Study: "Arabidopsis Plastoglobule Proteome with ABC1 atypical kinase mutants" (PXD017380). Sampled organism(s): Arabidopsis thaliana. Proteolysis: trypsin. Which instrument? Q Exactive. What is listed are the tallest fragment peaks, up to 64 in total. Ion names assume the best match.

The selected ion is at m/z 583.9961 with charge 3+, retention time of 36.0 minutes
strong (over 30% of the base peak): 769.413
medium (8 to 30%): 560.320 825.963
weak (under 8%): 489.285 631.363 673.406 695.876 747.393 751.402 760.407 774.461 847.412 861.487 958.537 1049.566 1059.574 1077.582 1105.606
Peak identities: y4 = 489.29, y5 +A = 560.32, y6 +L = 673.41, y7 +T = 774.46, y8 +S = 861.49, y9 +P = 958.54, y10 +F = 1105.61, y11++ +R = 631.36, y12++ +E = 695.88, y13++ +F = 769.41, y14++ +I = 825.96, b9 = 1077.58, y13-H2O++ = 760.41, b9-H2O = 1059.57
Putative peptide: VIFERFPSTLANLSR (very strong)
Theoretical neutral mass: 1748.9574 Da
Mass error: +5.2 ppm
Order not shown by the fragments: N12-R15